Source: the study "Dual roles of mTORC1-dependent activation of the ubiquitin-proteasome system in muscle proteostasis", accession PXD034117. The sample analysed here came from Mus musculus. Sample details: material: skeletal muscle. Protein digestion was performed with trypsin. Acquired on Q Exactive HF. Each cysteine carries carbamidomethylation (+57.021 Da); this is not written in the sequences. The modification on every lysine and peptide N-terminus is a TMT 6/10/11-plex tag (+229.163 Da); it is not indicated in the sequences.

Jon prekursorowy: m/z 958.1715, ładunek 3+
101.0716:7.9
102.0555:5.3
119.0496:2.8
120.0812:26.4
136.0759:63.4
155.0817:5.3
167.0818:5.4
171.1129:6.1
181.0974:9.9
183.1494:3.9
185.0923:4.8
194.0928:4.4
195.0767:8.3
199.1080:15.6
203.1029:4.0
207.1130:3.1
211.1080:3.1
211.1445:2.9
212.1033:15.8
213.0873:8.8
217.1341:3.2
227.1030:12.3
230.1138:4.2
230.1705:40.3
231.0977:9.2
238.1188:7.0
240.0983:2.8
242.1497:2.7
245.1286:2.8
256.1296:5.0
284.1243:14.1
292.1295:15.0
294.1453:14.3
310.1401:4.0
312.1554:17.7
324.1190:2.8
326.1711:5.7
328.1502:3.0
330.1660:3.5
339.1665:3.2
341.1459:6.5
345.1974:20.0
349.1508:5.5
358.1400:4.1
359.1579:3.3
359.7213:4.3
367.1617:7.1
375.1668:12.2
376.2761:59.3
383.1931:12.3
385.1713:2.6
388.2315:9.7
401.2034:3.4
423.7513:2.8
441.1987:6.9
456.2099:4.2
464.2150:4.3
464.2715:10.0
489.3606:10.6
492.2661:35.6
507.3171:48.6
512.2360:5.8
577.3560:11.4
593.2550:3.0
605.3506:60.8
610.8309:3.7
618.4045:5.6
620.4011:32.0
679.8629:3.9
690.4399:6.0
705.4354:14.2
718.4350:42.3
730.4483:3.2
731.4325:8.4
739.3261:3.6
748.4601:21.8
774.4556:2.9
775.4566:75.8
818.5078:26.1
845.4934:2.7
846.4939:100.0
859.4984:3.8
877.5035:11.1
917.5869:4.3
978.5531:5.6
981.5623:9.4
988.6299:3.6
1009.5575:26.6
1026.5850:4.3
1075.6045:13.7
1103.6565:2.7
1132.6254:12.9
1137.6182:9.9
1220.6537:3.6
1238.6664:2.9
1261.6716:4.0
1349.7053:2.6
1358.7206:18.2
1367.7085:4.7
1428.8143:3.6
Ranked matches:
  DFLLGAYQTEFPEGPTEQLMK (confident, 99%)
Modifications: only the fixed ones; Calculated monoisotopic mass: 2871.4770 Da; Mass error: +5.4 ppm; Cleavages seen: 20 of 20; Source protein: Bifunctional epoxide hydrolase 2 (Ephx2, P34914); Residues: 35-55; Order taken from the database: none
Identified fragments:
y1	376.2761
y2	507.3171
y3	620.4011
y4	748.4601
y5	877.5035
y6	978.5531
y7	1075.6045
y8	1132.6254
y9	1261.6716
y10	1358.7206
y10++	679.8629
b1	345.1974
b2	492.2661
b3	605.3506
b4	718.4350
b5	775.4566
b6	846.4939
b7	1009.5575
b8	1137.6182
b9	1238.6664
b10	1367.7085
y4-H2O	730.4483
y4-NH3	731.4325
y5-H2O	859.4984
b9-H2O	1220.6537
b10-H2O	1349.7053
a2	464.2715
a3	577.3560
a4	690.4399
a7	981.5623
int. GP	155.0817
int. LG	171.1129
int. PT-H2O	181.0974
int. PT	199.1080
int. TE-CO	203.1029
int. QT-H2O	212.1033
int. TE-H2O	213.0873
int. FP-CO	217.1341
int. PE	227.1030
int. QT	230.1138
int. TE	231.0977
int. GPT-H2O	238.1188
int. QL	242.1497
int. FP	245.1286
int. GPT	256.1296
int. PEG	284.1243
int. YQ	292.1295
int. PTE-H2O	310.1401
int. PTE	328.1502
int. QTE-H2O	341.1459
int. QTE	359.1579
int. EGPT	385.1713
int. PTEQ	456.2099
int. AYQT	464.2150
imm Q	101.0716
imm E	102.0555
imm F	120.0812
imm Y	136.0759
cleaved tag	230.1705